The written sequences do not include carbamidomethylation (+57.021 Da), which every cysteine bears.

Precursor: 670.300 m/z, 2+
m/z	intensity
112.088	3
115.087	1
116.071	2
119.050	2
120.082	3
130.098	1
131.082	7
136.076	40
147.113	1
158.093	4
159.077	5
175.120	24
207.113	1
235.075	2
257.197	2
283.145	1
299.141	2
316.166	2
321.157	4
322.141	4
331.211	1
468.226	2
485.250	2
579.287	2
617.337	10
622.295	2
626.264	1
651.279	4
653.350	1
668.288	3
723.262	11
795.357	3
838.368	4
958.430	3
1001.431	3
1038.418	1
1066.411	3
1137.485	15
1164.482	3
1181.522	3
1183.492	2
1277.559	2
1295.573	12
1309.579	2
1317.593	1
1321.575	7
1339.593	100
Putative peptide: SAYYTDANTGVR, carrying a sodium ion in place of a proton (+21.982 Da) at an undetermined site
Estimated probability: 90%
Also possible: none close
Protein match: DUF3798 domain-containing protein (HMPREF9195_00036, A0AA87NW78)
Explained peaks:
112.088 R-NH3 immonium
131.082 a(2)
136.076 Y immonium
158.093 y(1)-NH3
159.077 b(2)
175.120 y(1)
322.141 b(3)
331.211 y(3)
617.337 y(6)
723.262 b(6)
838.368 y(8)-NH3
1001.431 y(9)-NH3
1038.418 a(10)
1066.411 b(10)
1181.522 y(10)
1339.593 prec

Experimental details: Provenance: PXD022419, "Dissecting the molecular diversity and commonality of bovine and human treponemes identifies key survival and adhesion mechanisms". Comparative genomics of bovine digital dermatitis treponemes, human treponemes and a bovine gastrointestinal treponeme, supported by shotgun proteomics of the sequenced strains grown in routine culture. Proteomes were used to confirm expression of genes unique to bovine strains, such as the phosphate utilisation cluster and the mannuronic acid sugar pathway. Conditions of this sample: organism: Treponema sp. T19; material: cell pellet. The proteins had been digested by trypsin. The mass spectrometer was Q Exactive.